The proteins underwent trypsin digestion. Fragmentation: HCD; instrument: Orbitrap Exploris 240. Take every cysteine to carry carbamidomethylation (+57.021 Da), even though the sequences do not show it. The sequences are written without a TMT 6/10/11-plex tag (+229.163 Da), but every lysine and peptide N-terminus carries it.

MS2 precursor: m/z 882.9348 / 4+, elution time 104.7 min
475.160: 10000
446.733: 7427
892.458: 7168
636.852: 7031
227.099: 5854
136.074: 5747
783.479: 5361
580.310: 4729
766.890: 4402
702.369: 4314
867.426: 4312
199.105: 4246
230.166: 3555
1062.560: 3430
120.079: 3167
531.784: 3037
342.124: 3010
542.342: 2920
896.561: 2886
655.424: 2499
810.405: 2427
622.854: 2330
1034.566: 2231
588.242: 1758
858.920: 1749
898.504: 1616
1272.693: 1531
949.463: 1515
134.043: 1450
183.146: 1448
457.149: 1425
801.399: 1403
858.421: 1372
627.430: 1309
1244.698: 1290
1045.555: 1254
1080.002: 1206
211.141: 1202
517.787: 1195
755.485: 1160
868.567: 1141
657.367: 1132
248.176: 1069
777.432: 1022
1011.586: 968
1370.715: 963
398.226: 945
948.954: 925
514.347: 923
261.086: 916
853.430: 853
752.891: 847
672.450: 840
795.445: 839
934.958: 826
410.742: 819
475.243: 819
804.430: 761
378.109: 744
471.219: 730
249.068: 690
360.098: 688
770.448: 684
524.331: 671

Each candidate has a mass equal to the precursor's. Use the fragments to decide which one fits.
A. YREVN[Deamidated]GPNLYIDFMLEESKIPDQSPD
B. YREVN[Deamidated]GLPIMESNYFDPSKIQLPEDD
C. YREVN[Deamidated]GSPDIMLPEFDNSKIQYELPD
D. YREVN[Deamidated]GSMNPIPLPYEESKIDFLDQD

Candidate B. For the b and y ions, the match counts are 5 for A, 21 for B, 5 for C and 5 for D.

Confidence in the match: secure
What each peak is: 120.08 = F immonium | 134.04 = y1 | 136.07 = Y immonium | 183.15 = int LP-CO | 199.11 = int PE-CO | 211.14 = int LP | 227.10 = int PE | 230.17 = tag ion | 249.07 = y2 | 261.09 = int ME | 342.12 = int PED | 360.10 = y3-H2O | 378.11 = y3 | 446.73 = b5++ | 457.15 = y4-H2O | 471.22 = int PIME | 475.16 = y4 | 475.24 = b6++ | 524.33 = int PSK-H2O | 531.78 = b7++ | 542.34 = int PSK | 580.31 = b8++ | 588.24 = y5 | 636.85 = b9++ | 655.42 = int PSKI | 657.37 = int DPSK | 702.37 = b10++ | 766.89 = b11++ | 777.43 = b4 | 783.48 = int PSKIQ | 801.40 = b12-H2O++ | 810.41 = b12++ | 858.42 = b13-H2O++ | 858.92 = b13-NH3++ | 867.43 = b13++ | 892.46 = b5 | 896.56 = int PSKIQL | 948.95 = b14++ | 949.46 = b14++ iso1 | 1034.57 = a7 | 1062.56 = b7 | 1080.00 = b16++ | 1244.70 = a9 | 1272.69 = b9 | 1370.72 = y10